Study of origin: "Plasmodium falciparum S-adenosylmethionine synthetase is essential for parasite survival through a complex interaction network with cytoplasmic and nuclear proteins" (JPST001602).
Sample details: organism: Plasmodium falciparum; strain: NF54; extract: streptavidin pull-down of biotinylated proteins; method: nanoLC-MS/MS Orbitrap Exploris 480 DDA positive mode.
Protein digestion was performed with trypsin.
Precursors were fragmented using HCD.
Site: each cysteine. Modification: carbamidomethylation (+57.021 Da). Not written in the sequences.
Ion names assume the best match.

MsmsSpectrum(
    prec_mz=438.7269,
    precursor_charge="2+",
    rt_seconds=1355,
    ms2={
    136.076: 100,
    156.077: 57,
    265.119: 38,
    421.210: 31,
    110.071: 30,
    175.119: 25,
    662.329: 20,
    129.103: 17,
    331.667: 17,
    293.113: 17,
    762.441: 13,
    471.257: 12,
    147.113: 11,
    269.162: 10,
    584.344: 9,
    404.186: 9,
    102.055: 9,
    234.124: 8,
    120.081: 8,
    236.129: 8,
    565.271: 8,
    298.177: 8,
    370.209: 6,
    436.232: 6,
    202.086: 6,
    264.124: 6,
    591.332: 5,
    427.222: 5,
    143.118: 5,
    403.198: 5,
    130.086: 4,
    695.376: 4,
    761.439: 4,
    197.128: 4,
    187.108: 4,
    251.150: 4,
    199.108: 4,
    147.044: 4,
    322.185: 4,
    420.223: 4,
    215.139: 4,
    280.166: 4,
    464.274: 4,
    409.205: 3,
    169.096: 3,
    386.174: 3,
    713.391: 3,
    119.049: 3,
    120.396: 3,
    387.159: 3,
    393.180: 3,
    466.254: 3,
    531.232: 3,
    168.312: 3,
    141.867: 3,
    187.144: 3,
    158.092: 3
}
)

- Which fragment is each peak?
  156.077	y1
269.162	y2
370.209	y3
471.257	y4
236.129	y4^2
584.344	y5
713.391	y6
293.113	b2
251.150	y2-H2O
695.376	y6-H2O
265.119	a2
187.144	internal-IT-CO
197.128	internal-IT-H2O
215.139	internal-IT
102.055	E immonium
110.071	H immonium
136.076	Y immonium

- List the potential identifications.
  YEITTIH 0.99

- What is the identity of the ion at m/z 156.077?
  m/z 156.077 = y1; the last residue (H), charge 1+.

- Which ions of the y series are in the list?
  y1, y2, y3, y4, y5 and y6.